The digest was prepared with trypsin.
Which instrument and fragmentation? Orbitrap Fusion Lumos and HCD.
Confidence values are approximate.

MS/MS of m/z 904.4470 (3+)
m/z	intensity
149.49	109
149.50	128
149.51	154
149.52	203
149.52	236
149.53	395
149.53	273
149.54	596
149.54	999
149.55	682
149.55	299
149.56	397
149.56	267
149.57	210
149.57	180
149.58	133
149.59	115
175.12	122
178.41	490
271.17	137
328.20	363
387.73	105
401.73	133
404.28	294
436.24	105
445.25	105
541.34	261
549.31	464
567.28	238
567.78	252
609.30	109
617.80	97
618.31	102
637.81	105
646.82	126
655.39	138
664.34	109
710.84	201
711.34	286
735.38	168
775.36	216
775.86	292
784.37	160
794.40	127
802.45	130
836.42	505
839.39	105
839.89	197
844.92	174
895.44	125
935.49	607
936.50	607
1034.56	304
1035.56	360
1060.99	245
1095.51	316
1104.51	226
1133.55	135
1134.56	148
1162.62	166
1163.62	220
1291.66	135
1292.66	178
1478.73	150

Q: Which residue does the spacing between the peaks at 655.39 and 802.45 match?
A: With a residue mass of 147.07, phenylalanine (F) matches the gap of 147.06.

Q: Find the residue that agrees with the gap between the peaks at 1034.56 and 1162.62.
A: It works out to 128.06, which fits glutamine (Q) (residue mass 128.06).

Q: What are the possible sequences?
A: [+304.2071]-VHNFSEDTGEEQVVTADFINR
Probability: 0.99

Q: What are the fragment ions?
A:
y1: 175.12
b2²⁺: 271.17
b3²⁺: 328.20
b4²⁺: 401.73
b1: 404.28
b5-H2O²⁺: 436.24
b5²⁺: 445.25
b2: 541.34
y4: 549.31
b7²⁺: 567.28
b7²⁺ M+1: 567.78
b8²⁺: 617.80
b8²⁺ M+1: 618.31
b3: 655.39
y5: 664.34
b10²⁺: 710.84
b10²⁺ M+1: 711.34
y6: 735.38
b11²⁺: 775.36
b11²⁺ M+1: 775.86
b4: 802.45
y7: 836.42
b12²⁺: 839.39
b12²⁺ M+1: 839.89
y8: 935.49
y8 M+1: 936.50
y9: 1034.56
y9 M+1: 1035.56
b7: 1133.55
b7 M+1: 1134.56
y10: 1162.62
y10 M+1: 1163.62
y11: 1291.66
y11 M+1: 1292.66

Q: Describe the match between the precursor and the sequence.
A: Using the theoretical m/z of 904.4459, one obtains an error of +1.2 ppm.

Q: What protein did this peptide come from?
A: Pyruvate dehydrogenase phosphatase regulatory subunit, mitochondrial (PDPR, Q8NCN5), residues 817 to 837.

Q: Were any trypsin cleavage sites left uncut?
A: No site was missed.

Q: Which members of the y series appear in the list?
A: y1, y4, y5, y6, y7, y8, y9, y10 and y11.